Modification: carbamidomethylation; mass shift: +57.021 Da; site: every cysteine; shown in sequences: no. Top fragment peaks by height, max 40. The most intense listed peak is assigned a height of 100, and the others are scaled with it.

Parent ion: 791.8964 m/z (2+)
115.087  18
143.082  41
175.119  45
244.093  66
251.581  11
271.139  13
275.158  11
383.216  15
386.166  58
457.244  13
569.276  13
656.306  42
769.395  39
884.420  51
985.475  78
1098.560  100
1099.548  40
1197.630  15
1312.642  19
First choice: AAQDVLTDISGEAHR (very strong, 99%)
Modified residues: none
Error: +2.2 ppm
Matched intensity: 89%
Cleavages seen: 11 of 14
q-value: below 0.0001
Neutral mass: 1581.778 Da
Stretches of unproven order: G11-E12, A13-H14
What each peak is: 1098.56 -> y10, 985.48 -> y9, 244.09 -> internal QD, 386.17 -> b4, 884.42 -> y8, 175.12 -> y1, 656.31 -> y6, 143.08 -> b2, 769.40 -> y7, 1312.64 -> y12, 115.09 -> a2, 1197.63 -> y11, 383.22 -> y3, 271.14 -> b3, 569.28 -> y5

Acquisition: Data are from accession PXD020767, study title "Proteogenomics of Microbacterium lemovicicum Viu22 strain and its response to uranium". Taxon: Microbacterium sp. LEw-1055. Sample conditions: strain: Viu22. Protease for the digest: trypsin. Instrument | Q Exactive HF.